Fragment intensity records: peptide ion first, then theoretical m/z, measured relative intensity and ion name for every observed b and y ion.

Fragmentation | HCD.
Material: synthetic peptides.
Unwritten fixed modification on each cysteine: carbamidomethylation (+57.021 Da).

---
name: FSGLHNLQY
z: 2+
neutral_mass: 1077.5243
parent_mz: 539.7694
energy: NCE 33
m_z: [931.4632,897.4577,844.4312,769.3992,674.3256,656.3151,542.2722,449.2325,385.2032,328.6612,310.1397,292.1292,235.1077,182.0812]
rel_int: [190,400,140,780,110,590,260,60,150,140,80,360,400,1000]
annotation: ["y_8","b_8","y_7","b_7","y_5","b_6","b_5","b_8^2+","b_7^2+","b_6^2+","y_2","b_3","b_2","y_1"]

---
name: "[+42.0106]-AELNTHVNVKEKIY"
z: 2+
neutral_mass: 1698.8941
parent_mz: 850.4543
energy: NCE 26
m_z: [1344.7271,1277.6484,1230.6841,1148.6058,1129.6365,1020.5109,921.4424,893.5091,807.3995,759.9174,729.4092,708.3311,703.3754,672.8671,639.3279,552.3028,423.2602,356.1816,295.1652,243.0975]
rel_int: [80,80,40,90,60,240,120,60,160,1000,60,140,640,80,100,70,130,80,50,120]
annotation: ["y_11","b_11","y_10","b_10","y_9","b_9","b_8","y_7","b_7","b_13^2+","y_12^2+","b_6","b_12^2+","y_11^2+","b_11^2+","y_4","y_3","b_3","y_2","b_2"]

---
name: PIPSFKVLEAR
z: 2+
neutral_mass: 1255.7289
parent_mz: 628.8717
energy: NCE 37
m_z: [1159.6833,1046.5994,949.5466,862.5145,715.4461,587.3511,580.3453,523.8033,488.2827,475.2769,431.7609,375.1987,358.2267,246.1561,211.1441,175.1190]
rel_int: [10,1000,320,270,340,580,20,640,350,190,80,80,80,450,170,140]
annotation: ["y_10","y_9","y_8","y_7","y_6","y_5","y_10^2+","y_9^2+","y_4","y_8^2+","y_7^2+","y_3","y_6^2+","y_2","b_2","y_1"]

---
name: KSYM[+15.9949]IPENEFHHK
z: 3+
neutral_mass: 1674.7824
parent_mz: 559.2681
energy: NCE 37
m_z: [1150.5640,1037.4799,979.4553,940.4272,865.4124,811.3846,697.3416,639.3171,568.2991,526.2330,519.2436,421.2306,379.1976,284.6532,284.1717,263.6201,216.1343,147.1128]
rel_int: [45,894,45,227,121,576,258,1000,424,515,333,470,394,121,878,151,61,333]
annotation: ["y_9","y_8","b_8","y_7","b_7","y_6","y_5","b_5","y_4","b_4","y_8^2+","y_3","b_3","y_4^2+","y_2","b_4^2+","b_2","y_1"]

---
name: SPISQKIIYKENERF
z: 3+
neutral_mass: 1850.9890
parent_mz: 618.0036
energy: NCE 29
m_z: [1211.6418,1098.5579,1030.5931,985.4738,867.5298,834.4594,822.4105,777.9174,754.4457,734.4014,694.3155,670.3721,641.3617,606.3246,565.2729,549.7825,493.2405,451.2299,411.7089,385.2082,322.1874,298.1761,226.1186,185.0921]
rel_int: [90,170,40,220,80,510,220,1000,120,130,340,150,60,150,150,60,120,30,80,40,50,110,30,360]
annotation: ["y_9","y_8","b_9","y_7","b_8","y_13^2+","y_6","y_12^2+","b_7","y_11^2+","y_5","y_10^2+","b_6","y_9^2+","y_4","y_8^2+","y_7^2+","y_3","y_6^2+","b_4","y_2","b_3","y_3^2+","b_2"]

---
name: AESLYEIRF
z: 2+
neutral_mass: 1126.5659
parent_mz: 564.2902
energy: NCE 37
m_z: [1056.5360,927.4935,840.4614,727.3774,564.3140,435.2714,364.1923,322.1874,288.1190,201.0870,166.0863]
rel_int: [40,930,210,1000,670,500,70,90,220,500,320]
annotation: ["y_8","y_7","y_6","y_5","y_4","y_3","y_5^2+","y_2","b_3","b_2","y_1"]

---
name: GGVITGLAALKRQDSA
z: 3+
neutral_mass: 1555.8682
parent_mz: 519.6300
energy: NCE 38
m_z: [1129.6324,1072.6110,959.5269,888.4897,817.4526,704.3686,576.2736,565.3198,536.8091,480.2671,444.7485,409.2299,327.2027,214.1186,177.0870,115.0502]
rel_int: [762,155,952,821,631,571,405,1000,238,476,274,95,214,357,71,48]
annotation: ["y_11","y_10","y_9","y_8","y_7","y_6","y_5","y_11^2+","y_10^2+","y_9^2+","y_8^2+","y_7^2+","b_4","b_3","y_2","b_2"]

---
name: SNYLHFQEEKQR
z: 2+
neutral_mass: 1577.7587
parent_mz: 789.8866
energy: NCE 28
m_z: [1404.6543,1377.6909,1276.5957,1214.6277,1148.5007,1101.5436,1019.4581,964.4847,890.4155,817.4163,762.3569,746.3706,689.3577,615.2885,607.8174,560.3151,551.2755,482.7460,478.2296,431.2725,365.1456,303.1775,202.0822,175.1190]
rel_int: [30,70,80,190,80,1000,90,970,90,460,190,60,590,460,360,170,820,30,130,210,690,90,290,130]
annotation: ["b_11","y_10","b_10","y_9","b_9","y_8","b_8","y_7","b_7","y_6","b_6","y_11^2+","y_5","b_5","y_9^2+","y_4","y_8^2+","y_7^2+","b_4","y_3","b_3","y_2","b_2","y_1"]

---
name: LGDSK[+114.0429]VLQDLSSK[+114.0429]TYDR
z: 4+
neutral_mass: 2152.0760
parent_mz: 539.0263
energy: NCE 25
m_z: [1198.5698,1083.5430,1070.5476,970.4589,955.5207,890.9630,883.4268,827.4622,800.4205,796.3948,769.8941,720.3599,714.3781,680.6713,663.8179,661.6641,623.3218,615.3097,599.7886,594.3111,592.3195,567.6320,554.2569,542.2751,535.7775,513.5985,485.7331,480.5757,478.2640,453.2092,442.8810,442.2170,414.2347,398.7010,373.1718,357.6927,308.1585,290.1459,286.1397,277.6321,227.1082,175.1190,171.1128]
rel_int: [100,70,60,340,40,20,230,210,20,140,190,690,1000,870,850,330,180,240,620,80,40,20,740,310,170,30,450,150,110,350,90,210,190,110,50,130,60,110,80,20,20,110,190]
annotation: ["y_9","y_8","b_9","y_7","b_8","y_13^2+","y_6","b_7","b_13^2+","y_5","y_12^2+","y_11^2+","b_6","y_16^3+","y_10^2+","y_15^3+","y_14^3+","b_5","y_9^2+","y_13^3+","b_10^2+","b_14^3+","y_4","y_8^2+","b_9^2+","y_12^3+","y_7^2+","y_11^3+","b_8^2+","y_3","y_10^3+","y_6^2+","b_7^2+","y_5^2+","b_4","b_6^2+","b_5^2+","y_2","b_3","y_4^2+","y_3^2+","y_1","b_2"]